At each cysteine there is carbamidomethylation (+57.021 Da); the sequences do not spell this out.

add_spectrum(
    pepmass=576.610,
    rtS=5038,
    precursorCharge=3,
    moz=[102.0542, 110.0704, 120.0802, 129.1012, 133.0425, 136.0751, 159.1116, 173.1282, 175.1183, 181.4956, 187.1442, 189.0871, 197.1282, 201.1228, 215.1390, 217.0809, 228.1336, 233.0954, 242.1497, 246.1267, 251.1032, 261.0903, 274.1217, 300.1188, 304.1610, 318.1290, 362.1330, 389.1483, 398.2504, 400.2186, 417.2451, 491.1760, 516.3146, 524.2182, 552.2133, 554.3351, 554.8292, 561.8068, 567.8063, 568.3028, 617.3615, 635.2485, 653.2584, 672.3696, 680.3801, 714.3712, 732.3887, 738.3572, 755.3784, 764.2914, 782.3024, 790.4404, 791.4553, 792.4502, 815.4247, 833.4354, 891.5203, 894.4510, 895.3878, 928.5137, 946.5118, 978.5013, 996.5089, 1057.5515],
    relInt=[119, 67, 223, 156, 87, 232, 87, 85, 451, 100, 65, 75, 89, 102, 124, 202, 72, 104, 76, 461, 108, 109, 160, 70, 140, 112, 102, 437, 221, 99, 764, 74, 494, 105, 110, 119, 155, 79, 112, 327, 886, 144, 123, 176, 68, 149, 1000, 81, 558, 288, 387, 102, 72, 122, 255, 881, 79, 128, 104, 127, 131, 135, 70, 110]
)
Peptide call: CLDYTELTDTVIER
Confidence: very strong, 99%
Modified residues: only the fixed ones | Chemical formula: C73H118N18O28S | Calculated monoisotopic mass: 1726.8084 Da | Explained intensity: 70% | Source protein: Apical membrane antigen AMA1 (TGME49_255260, S8GKS3) | Position in protein: 304-317 | Measured neutral mass: 1726.808 Da
Explained peaks: 102.05: imm. E | 133.04: a1 | 136.08: imm. Y | 173.13: int. TV-CO | 175.12: y1 | 187.14: int. LT-CO | 189.09: int. TD-CO | 197.13: int. LT-H2O | 201.12: int. TV | 215.14: int. LT | 217.08: int. TD | 246.13: a2 | 274.12: b2 | 300.12: int. TDT-H2O | 304.16: y2 | 318.13: int. TDT | 389.15: b3 | 400.22: y3-NH3 | 417.25: y3 | 516.31: y4 | 524.22: a4 | 552.21: b4 | 617.36: y5 | 635.25: b5-H2O | 653.26: b5 | 714.37: y6-H2O | 732.39: y6 | 764.29: b6-H2O | 782.30: b6 | 815.42: y7-H2O | 833.44: y7 | 895.39: b7 | 928.51: y8-H2O | 946.51: y8 | 1057.55: y9-H2O

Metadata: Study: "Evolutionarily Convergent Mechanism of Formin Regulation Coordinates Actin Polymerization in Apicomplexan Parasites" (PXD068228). organism=Toxoplasma gondii ME49. Experimental condition: strain: ME49; extract: in-gel tryptic digest. Cleaved with trypsin. The instrument in this experiment was Orbitrap Eclipse.